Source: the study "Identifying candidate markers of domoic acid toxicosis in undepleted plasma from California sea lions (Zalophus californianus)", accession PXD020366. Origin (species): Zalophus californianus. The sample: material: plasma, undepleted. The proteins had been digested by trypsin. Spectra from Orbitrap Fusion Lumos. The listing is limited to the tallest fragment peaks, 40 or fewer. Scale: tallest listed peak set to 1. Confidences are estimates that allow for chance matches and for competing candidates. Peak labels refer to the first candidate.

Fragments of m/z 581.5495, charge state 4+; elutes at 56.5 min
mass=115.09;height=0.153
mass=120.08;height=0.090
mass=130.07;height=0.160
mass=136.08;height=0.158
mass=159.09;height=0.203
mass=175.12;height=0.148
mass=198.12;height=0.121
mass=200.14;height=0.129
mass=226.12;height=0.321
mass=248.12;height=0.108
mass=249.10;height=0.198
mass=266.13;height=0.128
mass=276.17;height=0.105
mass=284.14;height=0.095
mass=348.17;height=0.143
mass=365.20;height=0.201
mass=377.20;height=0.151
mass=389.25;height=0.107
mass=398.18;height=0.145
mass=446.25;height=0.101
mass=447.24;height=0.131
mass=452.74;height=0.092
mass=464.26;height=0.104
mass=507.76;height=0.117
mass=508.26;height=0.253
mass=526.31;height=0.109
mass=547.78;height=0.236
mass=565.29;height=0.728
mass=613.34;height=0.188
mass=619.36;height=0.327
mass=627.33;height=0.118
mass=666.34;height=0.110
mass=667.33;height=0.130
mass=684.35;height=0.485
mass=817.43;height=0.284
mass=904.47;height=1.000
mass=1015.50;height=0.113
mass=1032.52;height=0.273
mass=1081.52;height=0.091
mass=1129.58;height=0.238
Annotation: y1 175.12; y2 276.17; y3 389.25; y4 526.31; y5 613.34; y7 817.43; y8 904.47; y8^2 452.74; y9 1032.52; y10 1129.58; y10^2 565.29; y10^3 377.20; b2 266.13; b3 365.20; b4 464.26; b5 627.33; b6 684.35; b9 1081.52; y9-NH3 1015.50; y9-H2O^2 507.76; y9-NH3^2 508.26; b2-H2O 248.12; b2-NH3 249.10; b3-NH3 348.17; b4-H2O 446.25; b4-NH3 447.24; b6-H2O 666.34; b6-NH3 667.33; internal PQ-CO 198.12; internal PQ 226.12; internal PW 284.14; internal PWN 398.18; immonium F 120.08; immonium Y 136.08; immonium W 159.09
Rank 1: QHVVYGPWNLPQSGFSHLTR 99%
Error: +1.3 ppm
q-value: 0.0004
Observed mass: 2322.169 Da
Residues whose order the peaks leave open: Q1-H2, P7-N9, G14-F15